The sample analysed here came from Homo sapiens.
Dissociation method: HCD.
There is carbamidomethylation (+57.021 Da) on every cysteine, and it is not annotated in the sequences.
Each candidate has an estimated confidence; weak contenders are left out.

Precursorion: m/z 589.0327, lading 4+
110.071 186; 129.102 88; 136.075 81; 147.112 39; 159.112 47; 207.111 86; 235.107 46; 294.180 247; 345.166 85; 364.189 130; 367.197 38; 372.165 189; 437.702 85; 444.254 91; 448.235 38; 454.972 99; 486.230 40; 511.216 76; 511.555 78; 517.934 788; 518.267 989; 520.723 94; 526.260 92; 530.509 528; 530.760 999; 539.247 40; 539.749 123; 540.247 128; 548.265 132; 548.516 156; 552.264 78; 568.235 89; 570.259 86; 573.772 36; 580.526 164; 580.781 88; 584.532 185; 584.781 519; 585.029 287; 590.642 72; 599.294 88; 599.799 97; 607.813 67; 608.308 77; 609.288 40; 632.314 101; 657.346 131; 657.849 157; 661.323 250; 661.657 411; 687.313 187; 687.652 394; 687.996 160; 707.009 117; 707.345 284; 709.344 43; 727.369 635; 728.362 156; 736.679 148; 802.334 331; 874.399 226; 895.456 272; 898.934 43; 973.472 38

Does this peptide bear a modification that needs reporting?
None to report.

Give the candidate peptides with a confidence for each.
* YAHSVEDTHVQIGQVHEEFK - 99%

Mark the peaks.
147.112: y1 +K, 294.180: y2 +F, 552.264: y4 +EE, 345.166: y5++ +H, 973.472: y8 +GQV, 607.813: y10++ +QI, 657.346: y11++ +V, 517.934: y13+++ +TH, 599.294: y15+++ +ED, 632.314: y16+++ +V, 661.323: y17+++ +S, 707.009: y18+++ +H, 530.509: y18++++, 548.265: y19++++ +A, 235.107: b2 +YA, 372.165: b3 +H, 687.313: b6 +SVE, 802.334: b7 +D, 520.723: b9++ +TH, 570.259: b10++ +V, 129.102: y1-H2O, 207.111: a2, 584.532: p-H2O++++, 584.781: p-NH3++++, 110.071: immonium H, 136.075: immonium Y, 518.267: y13+++ isotope, 530.760: y18++++ isotope, 548.516: y19++++ isotope, 585.029: p-NH3++++ isotope, 657.849: y11++ isotope, 661.657: y17+++ isotope, 707.345: y18+++ isotope